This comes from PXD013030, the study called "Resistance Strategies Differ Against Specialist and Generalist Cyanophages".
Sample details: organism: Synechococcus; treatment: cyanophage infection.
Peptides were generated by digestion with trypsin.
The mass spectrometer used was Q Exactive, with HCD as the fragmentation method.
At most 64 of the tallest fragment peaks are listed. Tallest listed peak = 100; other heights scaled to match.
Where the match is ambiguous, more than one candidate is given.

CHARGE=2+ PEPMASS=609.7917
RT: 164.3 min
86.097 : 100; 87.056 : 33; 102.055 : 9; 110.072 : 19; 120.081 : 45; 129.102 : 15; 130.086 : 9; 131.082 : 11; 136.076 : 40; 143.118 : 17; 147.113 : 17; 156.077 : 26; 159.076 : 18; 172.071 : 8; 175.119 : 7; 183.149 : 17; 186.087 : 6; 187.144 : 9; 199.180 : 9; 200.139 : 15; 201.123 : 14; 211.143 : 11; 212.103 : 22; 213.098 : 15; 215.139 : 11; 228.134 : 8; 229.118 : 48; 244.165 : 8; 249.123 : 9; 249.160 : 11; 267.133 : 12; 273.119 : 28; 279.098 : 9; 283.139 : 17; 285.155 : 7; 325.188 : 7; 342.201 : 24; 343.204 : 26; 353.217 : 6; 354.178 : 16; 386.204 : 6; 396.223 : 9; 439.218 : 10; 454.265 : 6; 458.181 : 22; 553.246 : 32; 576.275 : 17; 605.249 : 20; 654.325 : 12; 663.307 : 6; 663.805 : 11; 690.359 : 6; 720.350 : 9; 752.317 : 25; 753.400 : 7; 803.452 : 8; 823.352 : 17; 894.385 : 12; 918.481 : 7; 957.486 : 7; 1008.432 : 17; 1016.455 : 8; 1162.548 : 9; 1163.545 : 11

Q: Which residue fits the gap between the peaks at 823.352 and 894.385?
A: The observed gap, 71.033, agrees with the residue mass of alanine (A), 71.037.

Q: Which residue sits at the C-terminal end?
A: Histidine, symbol H.

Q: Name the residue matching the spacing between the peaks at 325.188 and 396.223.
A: The gap comes to 71.035. The residue that fits is alanine (A), residue mass 71.037.

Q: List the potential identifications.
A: LPNAAFFGGMGH [0.99]

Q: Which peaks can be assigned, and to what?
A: 86.10 is Imm-L/I, 87.06 is Imm-N, 110.07 is Imm-H, 120.08 is Imm-F, 156.08 is y(1), 183.15 is a(2), 211.14 is b(2), 213.10 is y(2), 283.14 is int. PNA, 325.19 is b(3), 354.18 is int. PNAA, 396.22 is b(4), 458.18 is y(5), 553.25 is y(11)++, 605.25 is y(6), 752.32 is y(7), 823.35 is y(8), 894.39 is y(9), 1008.43 is y(10)

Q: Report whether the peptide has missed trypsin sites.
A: Zero missed sites.

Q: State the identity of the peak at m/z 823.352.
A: m/z 823.352 represents y(8), namely the last 8 residues (AFFGGMGH), charge 1+.

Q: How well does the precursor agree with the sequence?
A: Compared with the calculated m/z (609.7899), the error amounts to +3.0 ppm.